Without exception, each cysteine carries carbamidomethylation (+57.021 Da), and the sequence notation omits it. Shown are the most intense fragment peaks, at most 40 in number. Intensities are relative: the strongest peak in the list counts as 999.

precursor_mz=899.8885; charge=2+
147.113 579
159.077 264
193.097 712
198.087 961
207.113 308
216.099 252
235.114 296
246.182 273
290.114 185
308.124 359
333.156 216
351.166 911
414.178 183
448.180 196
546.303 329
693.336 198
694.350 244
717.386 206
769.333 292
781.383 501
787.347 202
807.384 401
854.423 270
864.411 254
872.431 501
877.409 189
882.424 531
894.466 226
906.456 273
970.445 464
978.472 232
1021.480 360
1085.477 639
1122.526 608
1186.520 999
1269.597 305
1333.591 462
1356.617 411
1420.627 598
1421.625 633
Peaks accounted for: {"y1 +K": 147.113, "y2 +V": 246.182, "y4 +NW": 546.303, "y5 +M(ox)": 693.336, "y6 +N": 807.384, "y7 +Y": 970.445, "y8 +D": 1085.477, "y9 +T": 1186.520, "y10 +F": 1333.591, "y11 +S": 1420.627, "b2 +AS": 159.077, "b3 +G": 216.099, "y8-CH4SO": 1021.480, "y9-CH4SO": 1122.526, "y10-CH4SO": 1269.597, "y11-CH4SO": 1356.617, "b3-H2O": 198.087, "b5-H2O": 448.180, "int. SGY-H2O": 290.114, "int. SGY": 308.124, "y11 M+1": 1421.625}
Likeliest peptide: ASGYSFTDYNM(ox)NWVK (firm)
Mods: oxidation on M11; Calculated mass: 1797.7668 Da; Precursor mass error: -2.4 ppm; Share of listed intensity explained: 59%; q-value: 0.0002; Measured neutral mass: 1797.762 Da; Order not fixed by the main ion series: A1-S2, N12-W13

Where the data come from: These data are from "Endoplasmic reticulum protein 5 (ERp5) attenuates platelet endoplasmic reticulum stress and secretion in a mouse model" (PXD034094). organism=Mus musculus. Washed mouse platelets stimulated with thrombin (0.5 U/ml, 5 min); releasate and pellet lysed in SDC, reduced, alkylated, trypsin-digested, StageTip cleanup; nanoLC C18 50 cm, 70 min gradient, Orbitrap DDA top-20 HCD. Conditions of this sample: genotype: wild type; material: platelet releasate; treatment: thrombin 0.5 U/ml; time: 5 min; sex: male. enzyme=trypsin. Setup: Q Exactive HF, HCD.